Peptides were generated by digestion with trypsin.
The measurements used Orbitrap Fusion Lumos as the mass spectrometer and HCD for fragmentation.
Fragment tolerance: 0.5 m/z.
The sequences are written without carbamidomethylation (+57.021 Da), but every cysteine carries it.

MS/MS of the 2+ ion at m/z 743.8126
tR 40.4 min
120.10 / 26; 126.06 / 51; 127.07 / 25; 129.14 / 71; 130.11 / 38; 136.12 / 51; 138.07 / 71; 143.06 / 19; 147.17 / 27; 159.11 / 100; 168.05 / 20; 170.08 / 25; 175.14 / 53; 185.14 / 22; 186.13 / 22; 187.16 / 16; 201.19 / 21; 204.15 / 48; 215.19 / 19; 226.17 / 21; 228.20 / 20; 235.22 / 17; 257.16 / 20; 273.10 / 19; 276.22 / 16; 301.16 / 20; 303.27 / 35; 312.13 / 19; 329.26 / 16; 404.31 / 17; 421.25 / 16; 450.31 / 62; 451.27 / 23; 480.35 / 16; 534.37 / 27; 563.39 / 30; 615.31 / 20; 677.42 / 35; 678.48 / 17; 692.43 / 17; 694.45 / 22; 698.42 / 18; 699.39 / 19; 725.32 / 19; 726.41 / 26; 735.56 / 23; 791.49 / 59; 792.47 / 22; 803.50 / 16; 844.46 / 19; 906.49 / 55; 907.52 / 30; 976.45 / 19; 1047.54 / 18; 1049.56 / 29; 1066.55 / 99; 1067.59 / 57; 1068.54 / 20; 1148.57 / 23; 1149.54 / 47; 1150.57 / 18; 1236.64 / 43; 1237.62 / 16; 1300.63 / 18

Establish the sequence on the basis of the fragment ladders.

The precursor appears at m/z 743.8126 with charge 2+; its neutral mass is 1485.611 Da.

The y series is read from the C-terminus and starts from water plus a proton (19.018):
y1 175.14: +156.12 = R
y2 303.27: +128.13 = K/Q
y3 450.31: +147.04 = F
y4 563.39: +113.08 = L/I
y5 677.42: +114.03 = N
y6 791.49: +114.07 = N
y7 906.49: +115.00 = D
y8 1066.55: +160.06 = C(+57.02)
y10 1300.63: +234.08 = a gap that may be A + Y, or F + S, or H + P, or M(+15.99) + S (this step gives no order)
Taking the last y ion from MH+ leaves 185.99 = W

Partial sequence: W[234.08]CDNNLF(K/Q)R. I and L are not distinguished.

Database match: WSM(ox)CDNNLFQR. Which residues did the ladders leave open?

The gap of 234.08 is SM(ox), calculated 234.067.
The peptide's calculated mass is 1485.613 Da.

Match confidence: 99%
What each peak is:
* 120.10 = Imm-F
* 175.14 = y1
* 257.16 = b2-NH3
* 303.27 = y2
* 421.25 = b3
* 450.31 = y3
* 451.27 = y3 13C
* 563.39 = y4
* 677.42 = y5
* 678.48 = y5 13C
* 791.49 = y6
* 792.47 = y6 13C
* 906.49 = y7
* 907.52 = y7 13C
* 1066.55 = y8
* 1067.59 = y8 13C
* 1300.63 = y10